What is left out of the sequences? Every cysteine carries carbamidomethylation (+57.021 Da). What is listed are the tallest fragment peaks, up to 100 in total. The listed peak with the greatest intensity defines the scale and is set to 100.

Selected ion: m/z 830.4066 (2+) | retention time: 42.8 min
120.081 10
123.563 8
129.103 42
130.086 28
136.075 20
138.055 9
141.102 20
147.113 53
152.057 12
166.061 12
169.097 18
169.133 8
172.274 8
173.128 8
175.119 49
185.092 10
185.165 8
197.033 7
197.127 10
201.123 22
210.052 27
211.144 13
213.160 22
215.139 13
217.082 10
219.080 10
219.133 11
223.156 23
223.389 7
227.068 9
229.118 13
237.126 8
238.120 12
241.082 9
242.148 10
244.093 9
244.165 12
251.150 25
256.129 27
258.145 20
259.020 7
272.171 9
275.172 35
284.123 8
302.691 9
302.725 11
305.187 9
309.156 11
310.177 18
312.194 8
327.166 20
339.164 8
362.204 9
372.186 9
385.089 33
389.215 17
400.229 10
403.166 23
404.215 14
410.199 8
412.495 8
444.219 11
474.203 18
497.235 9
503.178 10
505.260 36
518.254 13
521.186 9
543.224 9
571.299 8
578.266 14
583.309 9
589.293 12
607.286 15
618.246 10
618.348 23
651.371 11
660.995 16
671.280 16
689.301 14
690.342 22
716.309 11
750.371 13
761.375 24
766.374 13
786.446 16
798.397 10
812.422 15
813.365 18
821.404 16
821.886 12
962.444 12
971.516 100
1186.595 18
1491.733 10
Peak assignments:
mz,ion
129.103,y1-H2O
130.086,y1-NH3
141.102,a2
147.113,y1
169.097,b2
238.120,b3-H2O
256.129,b3
258.145,y2-NH3
275.172,y2
309.156,b4-H2O
327.166,b4
372.186,y3-NH3
389.215,y3
403.166,PSAM(ox) internal
474.203,b5
497.235,b6-CH4SO
518.254,y4
543.224,b6-H2O
583.309,PIATAE internal
589.293,y5
671.280,b7-H2O
690.342,y6
761.375,y7
821.404,precursor-H2O^2
821.886,precursor-NH3^2
971.516,y9
1186.595,y11
Candidate peptides:
- APSAM(ox)SQPIATAENQK 0.99
Mods: oxidation on M5; Formula: C68H114N20O26S; Explained intensity: 41%; Cleavages seen: 12 of 15; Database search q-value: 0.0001; Source protein: Moesin/ezrin/radixin homolog 1 (frm-1, G5EEG8); Protein's organism: Caenorhabditis elegans

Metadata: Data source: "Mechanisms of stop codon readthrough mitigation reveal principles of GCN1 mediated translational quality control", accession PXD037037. The study covers Caenorhabditis elegans and Homo sapiens. Enzyme used for proteolysis: trypsin. The instrument was Q Exactive HF, and the fragmentation method was HCD.